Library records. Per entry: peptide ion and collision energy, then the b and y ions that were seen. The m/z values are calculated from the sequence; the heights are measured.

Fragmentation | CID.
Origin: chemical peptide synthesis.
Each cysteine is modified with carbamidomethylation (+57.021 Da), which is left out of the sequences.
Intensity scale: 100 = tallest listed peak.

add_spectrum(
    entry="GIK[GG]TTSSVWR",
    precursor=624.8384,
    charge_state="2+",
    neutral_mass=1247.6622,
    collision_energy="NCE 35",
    data={361.20: (17.0, "y2"), 395.21: (6.0, "b7 2+"), 413.25: (42.0, "b3"), 444.74: (4.0, "b8 2+"), 460.27: (6.0, "y3"), 514.30: (9.0, "b4"), 539.79: (100.0, "y8 2+"), 547.30: (10.0, "y4"), 596.33: (7.0, "y9 2+"), 615.35: (41.0, "b5"), 634.33: (15.0, "y5"), 702.38: (4.0, "b6"), 735.38: (25.0, "y6"), 789.41: (2.0, "b7"), 836.43: (75.0, "y7"), 888.48: (11.0, "b8"), 1074.56: (7.0, "b9"), 1078.56: (5.0, "y8")}
)

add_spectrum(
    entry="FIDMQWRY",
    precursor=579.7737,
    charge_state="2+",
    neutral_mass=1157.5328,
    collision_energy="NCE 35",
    data={182.08: (3.0, "y1"), 261.16: (20.0, "b2"), 338.18: (13.0, "y2"), 376.19: (19.0, "b3"), 449.70: (1.0, "y6 2+"), 489.24: (22.0, "b7 2+"), 506.24: (2.0, "y7 2+"), 507.23: (6.0, "b4"), 524.26: (30.0, "y3"), 635.29: (11.0, "b5"), 652.32: (23.0, "y4"), 783.36: (15.0, "y5"), 821.37: (6.0, "b6"), 898.39: (100.0, "y6"), 977.47: (9.0, "b7"), 1011.47: (2.0, "y7")}
)

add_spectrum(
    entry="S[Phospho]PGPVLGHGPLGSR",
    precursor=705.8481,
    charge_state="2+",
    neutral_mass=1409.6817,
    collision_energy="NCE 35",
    data={419.13: (1.0, "b4"), 447.25: (2.0, "y9 2+"), 490.22: (2.0, "b10 2+"), 529.31: (3.0, "y5"), 545.31: (25.0, "y11 2+"), 573.82: (100.0, "y12 2+"), 575.28: (2.0, "b12 2+"), 586.33: (7.0, "y6"), 622.35: (88.0, "y13 2+"), 688.31: (5.0, "b7"), 723.39: (4.0, "y7"), 780.41: (9.0, "y8"), 825.37: (1.0, "b8"), 893.50: (6.0, "y9"), 1089.62: (5.0, "y11")}
)

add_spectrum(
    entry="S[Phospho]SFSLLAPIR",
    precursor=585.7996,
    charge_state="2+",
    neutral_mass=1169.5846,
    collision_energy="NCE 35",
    data={175.12: (2.0, "y1"), 255.04: (2.0, "b2"), 385.26: (76.0, "y3"), 402.11: (1.0, "b3"), 456.29: (100.0, "y4"), 458.78: (3.0, "y8 2+"), 489.14: (2.0, "b4"), 569.38: (46.0, "y5"), 602.22: (2.0, "b5"), 682.46: (10.0, "y6"), 715.31: (6.0, "b6"), 769.49: (11.0, "y7"), 786.34: (8.0, "b7"), 916.56: (4.0, "y8"), 996.48: (3.0, "b9")}
)

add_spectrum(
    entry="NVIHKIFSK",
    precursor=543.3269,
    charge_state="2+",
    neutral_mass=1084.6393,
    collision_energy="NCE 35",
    data={214.12: (2.0, "b2"), 232.63: (2.0, "b4 2+"), 234.14: (19.0, "y2"), 296.68: (3.0, "b5 2+"), 311.70: (2.0, "y5 2+"), 327.20: (1.0, "b3"), 353.22: (2.0, "b6 2+"), 380.23: (13.0, "y6 2+"), 381.21: (41.0, "y3"), 464.26: (13.0, "b4"), 470.27: (24.0, "b8 2+"), 486.31: (100.0, "y8 2+"), 494.30: (72.0, "y4"), 592.36: (25.0, "b5"), 622.39: (5.0, "y5"), 705.44: (29.0, "b6"), 759.45: (7.0, "y6"), 852.51: (31.0, "b7"), 872.54: (2.0, "y7"), 939.54: (31.0, "b8"), 971.60: (4.0, "y8")}
)

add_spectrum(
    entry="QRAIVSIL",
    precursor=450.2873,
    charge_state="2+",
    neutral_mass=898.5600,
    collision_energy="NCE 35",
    data={132.10: (5.0, "y1"), 245.19: (10.0, "y2"), 285.17: (2.0, "b2"), 328.20: (6.0, "b6 2+"), 332.22: (13.0, "y3"), 384.74: (100.0, "b7 2+"), 386.26: (2.0, "y7 2+"), 431.29: (11.0, "y4"), 469.29: (12.0, "b4"), 568.36: (29.0, "b5"), 615.41: (1.0, "y6"), 655.39: (29.0, "b6"), 768.47: (40.0, "b7")}
)

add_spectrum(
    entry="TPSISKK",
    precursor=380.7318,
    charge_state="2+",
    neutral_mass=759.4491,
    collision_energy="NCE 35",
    data={147.11: (12.2, "y1"), 199.11: (36.6, "b2"), 275.21: (2.4, "y2"), 281.68: (12.2, "y5 2+"), 286.14: (4.9, "b3"), 307.68: (2.4, "b6 2+"), 330.21: (100.0, "y6 2+"), 362.24: (51.2, "y3"), 399.22: (7.3, "b4"), 475.32: (12.2, "y4"), 486.26: (4.9, "b5"), 562.36: (70.8, "y5"), 614.35: (21.9, "b6"), 659.41: (9.8, "y6")}
)

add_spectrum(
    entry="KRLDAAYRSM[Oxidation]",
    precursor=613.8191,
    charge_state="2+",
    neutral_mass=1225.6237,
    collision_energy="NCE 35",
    data={285.20: (10.0, "b2"), 487.78: (30.0, "b8 2+"), 513.31: (100.0, "b4"), 531.30: (40.0, "b9 2+"), 549.77: (50.0, "y9 2+"), 572.25: (50.0, "y4"), 584.35: (20.0, "b5"), 714.32: (80.0, "y6"), 942.43: (20.0, "y8")}
)

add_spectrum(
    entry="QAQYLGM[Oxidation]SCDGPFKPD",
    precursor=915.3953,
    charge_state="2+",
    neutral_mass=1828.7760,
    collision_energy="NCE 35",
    data={328.16: (6.0, "b3"), 359.19: (13.0, "y3"), 491.22: (9.0, "b4"), 506.26: (1.0, "y4"), 585.23: (1.0, "y10 2+"), 603.31: (12.0, "y5"), 604.31: (27.0, "b5"), 660.34: (35.0, "y6"), 661.33: (4.0, "b6"), 751.82: (3.0, "y13 2+"), 775.36: (13.0, "y7"), 800.35: (9.0, "b14 2+"), 808.37: (17.0, "b7"), 815.85: (16.0, "y14 2+"), 848.88: (7.0, "b15 2+"), 851.37: (19.0, "y15 2+"), 895.40: (2.0, "b8"), 935.39: (3.0, "y8"), 1022.42: (20.0, "y9"), 1055.43: (11.0, "b9"), 1169.46: (5.0, "y10"), 1170.46: (29.0, "b10"), 1226.48: (100.0, "y11"), 1227.48: (21.0, "b11"), 1324.53: (4.0, "b12"), 1339.57: (24.0, "y12"), 1471.60: (41.0, "b13"), 1502.63: (15.0, "y13"), 1599.69: (30.0, "b14"), 1630.69: (1.0, "y14")}
)

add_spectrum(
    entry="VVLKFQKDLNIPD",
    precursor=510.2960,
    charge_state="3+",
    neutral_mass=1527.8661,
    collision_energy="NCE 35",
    data={199.14: (5.0, "b2"), 231.10: (33.0, "y2"), 344.18: (2.0, "y3"), 536.33: (1.0, "b9 2+"), 593.35: (6.0, "b10 2+"), 609.33: (1.0, "y10 2+"), 649.90: (100.0, "b11 2+"), 665.87: (66.0, "y11 2+"), 715.45: (12.0, "b6")}
)

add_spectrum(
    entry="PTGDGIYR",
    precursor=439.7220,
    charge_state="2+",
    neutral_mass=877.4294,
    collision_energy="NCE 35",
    data={175.12: (3.0, "y1"), 199.11: (23.0, "b2"), 256.13: (2.0, "b3"), 338.18: (8.0, "y2"), 371.16: (21.0, "b4"), 391.20: (3.0, "y7 2+"), 428.18: (4.0, "b5"), 451.27: (3.0, "y3"), 508.29: (30.0, "y4"), 541.26: (3.0, "b6"), 623.31: (9.0, "y5"), 680.34: (100.0, "y6"), 704.33: (2.0, "b7"), 781.38: (42.0, "y7")}
)

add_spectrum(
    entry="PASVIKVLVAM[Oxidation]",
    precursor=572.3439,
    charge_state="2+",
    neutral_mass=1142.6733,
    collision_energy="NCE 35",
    data={166.05: (11.8, "y1"), 169.10: (5.9, "b2"), 237.09: (52.9, "y2"), 256.13: (11.8, "b3"), 336.16: (41.2, "y3"), 355.20: (23.5, "b4"), 395.25: (5.9, "y7 2+"), 449.24: (29.4, "y4"), 454.30: (5.9, "b9 2+"), 468.28: (23.5, "b5"), 488.30: (5.9, "y9 2+"), 489.82: (11.8, "b10 2+"), 548.31: (29.4, "y5"), 596.38: (11.8, "b6"), 676.41: (58.8, "y6"), 695.45: (35.3, "b7"), 789.49: (100.0, "y7"), 808.53: (82.4, "b8"), 888.56: (17.7, "y8"), 907.60: (100.0, "b9"), 975.59: (100.0, "y9"), 978.63: (52.9, "b10"), 1046.63: (11.8, "y10")}
)